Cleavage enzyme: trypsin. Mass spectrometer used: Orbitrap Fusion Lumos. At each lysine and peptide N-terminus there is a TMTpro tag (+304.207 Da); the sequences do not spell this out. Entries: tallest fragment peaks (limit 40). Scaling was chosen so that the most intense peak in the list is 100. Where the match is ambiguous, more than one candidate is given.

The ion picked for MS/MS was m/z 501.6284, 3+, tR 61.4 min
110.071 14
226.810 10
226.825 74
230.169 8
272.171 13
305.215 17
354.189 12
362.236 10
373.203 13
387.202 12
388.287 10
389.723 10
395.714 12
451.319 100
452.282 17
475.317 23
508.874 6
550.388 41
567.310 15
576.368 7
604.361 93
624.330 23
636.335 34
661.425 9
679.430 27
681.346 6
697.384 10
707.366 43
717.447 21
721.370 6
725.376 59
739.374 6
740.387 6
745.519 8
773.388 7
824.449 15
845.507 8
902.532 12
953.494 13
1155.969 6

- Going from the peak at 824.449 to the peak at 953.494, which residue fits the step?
  Between the peaks lies a gap of 129.045, matching glutamate (E), for which the residue mass is 129.043.

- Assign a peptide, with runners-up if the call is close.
  FDGTVEVK [0.99]

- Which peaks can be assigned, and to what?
  305.215 whole tag | 451.319 y1 | 452.282 b1 | 550.388 y2 | 567.310 b2 | 624.330 b3 | 661.425 y3-H2O | 679.430 y3 | 697.384 a4 | 707.366 b4-H2O | 725.376 b4 | 824.449 b5 | 953.494 b6

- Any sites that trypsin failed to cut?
  None.

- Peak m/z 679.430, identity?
  The ion y3 gives the peak at m/z 679.430; it corresponds to the last 3 residues (EVK), charge 1+.

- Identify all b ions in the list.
  b1, b2, b3, b4, b5 and b6.

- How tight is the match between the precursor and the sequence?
  Calculation gives m/z 501.6285, hence an error of -0.2 ppm.